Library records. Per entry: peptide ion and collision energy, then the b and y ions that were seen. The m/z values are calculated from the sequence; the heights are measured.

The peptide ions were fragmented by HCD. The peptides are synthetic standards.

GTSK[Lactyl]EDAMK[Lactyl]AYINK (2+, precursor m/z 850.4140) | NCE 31
moz=147.11 | y=385 | annotation=y1
moz=159.08 | y=175 | annotation=b2
moz=246.11 | y=30 | annotation=b3
moz=261.16 | y=999 | annotation=y2
moz=374.24 | y=515 | annotation=y3
moz=381.17 | y=60 | annotation=b7 2+
moz=446.22 | y=125 | annotation=b4
moz=470.25 | y=52 | annotation=y7 2+
moz=537.30 | y=494 | annotation=y4
moz=575.27 | y=28 | annotation=b5
moz=582.27 | y=8 | annotation=b10 2+
moz=608.34 | y=599 | annotation=y5
moz=690.29 | y=55 | annotation=b6
moz=720.34 | y=4 | annotation=b12 2+
moz=727.86 | y=34 | annotation=y11 2+
moz=761.33 | y=44 | annotation=b7
moz=808.46 | y=395 | annotation=y6
moz=821.90 | y=17 | annotation=y13 2+
moz=892.37 | y=36 | annotation=b8
moz=939.50 | y=244 | annotation=y7
moz=1010.53 | y=284 | annotation=y8
moz=1092.49 | y=40 | annotation=b9
moz=1125.56 | y=542 | annotation=y9
moz=1163.52 | y=8 | annotation=b10
moz=1254.60 | y=552 | annotation=y10
moz=1326.59 | y=11 | annotation=b11
moz=1439.67 | y=34 | annotation=b12
moz=1454.72 | y=42 | annotation=y11
moz=1541.75 | y=52 | annotation=y12

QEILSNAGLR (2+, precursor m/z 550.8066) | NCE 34
moz=175.12 | y=358 | annotation=y1
moz=258.11 | y=205 | annotation=b2
moz=288.20 | y=117 | annotation=y2
moz=345.22 | y=90 | annotation=y3
moz=371.19 | y=82 | annotation=b3
moz=416.26 | y=92 | annotation=y4
moz=530.30 | y=232 | annotation=y5
moz=617.34 | y=999 | annotation=y6
moz=730.42 | y=786 | annotation=y7
moz=843.50 | y=644 | annotation=y8
moz=972.55 | y=101 | annotation=y9

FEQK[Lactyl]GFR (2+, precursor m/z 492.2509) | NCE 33
moz=175.12 | y=183 | annotation=y1
moz=277.12 | y=195 | annotation=b2
moz=290.17 | y=23 | annotation=y4 2+
moz=322.19 | y=68 | annotation=y2
moz=354.20 | y=26 | annotation=y5 2+
moz=379.21 | y=566 | annotation=y3
moz=405.18 | y=50 | annotation=b3
moz=579.32 | y=458 | annotation=y4
moz=605.29 | y=10 | annotation=b4
moz=662.31 | y=7 | annotation=b5
moz=707.38 | y=999 | annotation=y5
moz=836.43 | y=522 | annotation=y6

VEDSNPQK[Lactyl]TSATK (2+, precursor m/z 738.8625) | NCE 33
moz=147.11 | y=84 | annotation=y1
moz=229.12 | y=225 | annotation=b2
moz=248.16 | y=57 | annotation=y2
moz=319.20 | y=47 | annotation=y3
moz=344.15 | y=108 | annotation=b3
moz=406.23 | y=103 | annotation=y4
moz=431.18 | y=44 | annotation=b4
moz=466.76 | y=197 | annotation=y8 2+
moz=507.28 | y=162 | annotation=y5
moz=523.78 | y=22 | annotation=y9 2+
moz=545.22 | y=34 | annotation=b5
moz=707.39 | y=141 | annotation=y6
moz=835.45 | y=66 | annotation=y7
moz=932.50 | y=999 | annotation=y8
moz=1046.55 | y=120 | annotation=y9
moz=1133.58 | y=108 | annotation=y10
moz=1248.61 | y=209 | annotation=y11
moz=1377.65 | y=64 | annotation=y12

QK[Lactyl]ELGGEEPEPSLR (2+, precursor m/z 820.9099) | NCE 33
moz=175.12 | y=248 | annotation=y1
moz=288.20 | y=44 | annotation=y2
moz=375.24 | y=51 | annotation=y3
moz=458.22 | y=42 | annotation=b3
moz=472.29 | y=627 | annotation=y4
moz=601.33 | y=51 | annotation=y5
moz=698.38 | y=999 | annotation=y6
moz=827.43 | y=322 | annotation=y7
moz=956.47 | y=99 | annotation=y8
moz=1013.49 | y=354 | annotation=y9
moz=1040.49 | y=45 | annotation=b9
moz=1070.51 | y=894 | annotation=y10
moz=1183.60 | y=159 | annotation=y11
moz=1312.64 | y=107 | annotation=y12

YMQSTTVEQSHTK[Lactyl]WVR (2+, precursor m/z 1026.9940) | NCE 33
moz=175.12 | y=486 | annotation=y1
moz=295.11 | y=154 | annotation=b2
moz=423.17 | y=183 | annotation=b3
moz=460.27 | y=177 | annotation=y3
moz=761.43 | y=190 | annotation=y5
moz=898.49 | y=154 | annotation=y6
moz=985.52 | y=339 | annotation=y7
moz=1113.58 | y=286 | annotation=y8
moz=1242.62 | y=999 | annotation=y9
moz=1341.69 | y=312 | annotation=y10
moz=1442.74 | y=383 | annotation=y11
moz=1543.79 | y=223 | annotation=y12
moz=1630.82 | y=356 | annotation=y13

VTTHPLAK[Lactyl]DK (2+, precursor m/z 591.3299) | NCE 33
moz=147.11 | y=45 | annotation=y1
moz=201.12 | y=46 | annotation=b2
moz=262.14 | y=55 | annotation=y2
moz=372.22 | y=39 | annotation=y6 2+
moz=439.23 | y=112 | annotation=b4
moz=440.75 | y=153 | annotation=y7 2+
moz=462.26 | y=80 | annotation=y3
moz=491.27 | y=67 | annotation=y8 2+
moz=533.29 | y=104 | annotation=y4
moz=541.80 | y=94 | annotation=y9 2+
moz=646.38 | y=70 | annotation=y5
moz=649.37 | y=12 | annotation=b6
moz=720.40 | y=32 | annotation=b7
moz=743.43 | y=999 | annotation=y6
moz=880.49 | y=73 | annotation=y7
moz=920.52 | y=21 | annotation=b8
moz=981.54 | y=91 | annotation=y8
moz=1035.55 | y=33 | annotation=b9
moz=1082.58 | y=27 | annotation=y9

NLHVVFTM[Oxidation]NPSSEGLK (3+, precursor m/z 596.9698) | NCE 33
moz=147.11 | y=182 | annotation=y1
moz=228.13 | y=279 | annotation=b2
moz=260.20 | y=74 | annotation=y2
moz=317.22 | y=183 | annotation=y3
moz=359.19 | y=300 | annotation=y7 2+
moz=365.19 | y=360 | annotation=b3
moz=446.26 | y=57 | annotation=y4
moz=464.26 | y=382 | annotation=b4
moz=479.74 | y=22 | annotation=b8 2+
moz=489.73 | y=11 | annotation=y9 2+
moz=533.29 | y=160 | annotation=y5
moz=540.26 | y=9 | annotation=y10 2+
moz=563.33 | y=422 | annotation=b5
moz=620.33 | y=275 | annotation=y6
moz=710.40 | y=210 | annotation=b6
moz=717.38 | y=999 | annotation=y7
moz=781.39 | y=16 | annotation=y14 2+
moz=811.45 | y=114 | annotation=b7
moz=831.42 | y=292 | annotation=y8
moz=958.48 | y=46 | annotation=b8
moz=978.46 | y=43 | annotation=y9
moz=1072.52 | y=40 | annotation=b9

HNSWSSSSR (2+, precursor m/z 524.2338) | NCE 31
moz=175.12 | y=288 | annotation=y1
moz=252.11 | y=765 | annotation=b2
moz=262.15 | y=34 | annotation=y2
moz=339.14 | y=41 | annotation=b3
moz=349.18 | y=47 | annotation=y3
moz=350.15 | y=23 | annotation=b6 2+
moz=436.22 | y=80 | annotation=y4
moz=523.25 | y=265 | annotation=y5
moz=612.25 | y=5 | annotation=b5
moz=709.33 | y=159 | annotation=y6
moz=796.36 | y=873 | annotation=y7
moz=873.35 | y=7 | annotation=b8
moz=910.40 | y=999 | annotation=y8

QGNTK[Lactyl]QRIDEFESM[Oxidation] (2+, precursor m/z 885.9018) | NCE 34
moz=166.05 | y=797 | annotation=y1
moz=186.09 | y=83 | annotation=b2
moz=253.09 | y=999 | annotation=y2
moz=382.13 | y=51 | annotation=y3
moz=401.18 | y=55 | annotation=b4
moz=529.20 | y=90 | annotation=y4
moz=601.29 | y=37 | annotation=b5
moz=621.81 | y=58 | annotation=b10 2+
moz=885.45 | y=743 | annotation=b7
moz=998.54 | y=72 | annotation=b8
moz=1042.45 | y=69 | annotation=y8
moz=1113.56 | y=310 | annotation=b9
moz=1170.51 | y=75 | annotation=y9
moz=1242.61 | y=292 | annotation=b10
moz=1370.63 | y=93 | annotation=y10
moz=1389.68 | y=140 | annotation=b11
moz=1471.67 | y=60 | annotation=y11
moz=1518.72 | y=300 | annotation=b12

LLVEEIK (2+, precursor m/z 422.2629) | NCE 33
moz=147.11 | y=645 | annotation=y1
moz=227.18 | y=267 | annotation=b2
moz=260.20 | y=999 | annotation=y2
moz=389.24 | y=129 | annotation=y3
moz=518.28 | y=281 | annotation=y4
moz=617.35 | y=789 | annotation=y5
moz=730.43 | y=323 | annotation=y6